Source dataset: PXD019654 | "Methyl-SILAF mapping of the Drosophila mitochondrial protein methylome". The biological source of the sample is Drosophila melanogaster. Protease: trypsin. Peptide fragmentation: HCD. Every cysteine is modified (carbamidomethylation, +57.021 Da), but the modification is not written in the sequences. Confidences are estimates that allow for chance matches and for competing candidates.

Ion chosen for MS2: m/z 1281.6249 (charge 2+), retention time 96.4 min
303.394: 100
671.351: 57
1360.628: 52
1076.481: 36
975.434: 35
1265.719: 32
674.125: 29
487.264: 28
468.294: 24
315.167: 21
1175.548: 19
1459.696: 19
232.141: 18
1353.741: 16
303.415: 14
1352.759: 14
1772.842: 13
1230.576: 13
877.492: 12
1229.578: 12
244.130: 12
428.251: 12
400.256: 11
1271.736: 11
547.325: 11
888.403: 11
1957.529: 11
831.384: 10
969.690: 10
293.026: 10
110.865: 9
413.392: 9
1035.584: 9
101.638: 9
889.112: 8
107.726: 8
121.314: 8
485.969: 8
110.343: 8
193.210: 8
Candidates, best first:
1. SGVAIFSQGQQVGQVTSGCPSPSAGR, 99%
Elemental formula: C106H172N34O38S; Bond coverage: 14 of 25; Source protein: Aminomethyltransferase (Gcst, Q5BII9); Position in protein: 337-362; Taxon: Drosophila melanogaster; Measured neutral mass: 2561.235 Da
Labelled peaks: 232.14 = y2 | 244.13 = b3 | 315.17 = b4 | 400.26 = a5 | 428.25 = b5 | 487.26 = y5 | 671.35 = y7 | 831.38 = y8 | 888.40 = y9 | 975.43 = y10 | 1076.48 = y11 | 1175.55 = y12 | 1360.63 = y14 | 1459.70 = y15 | 1772.84 = y18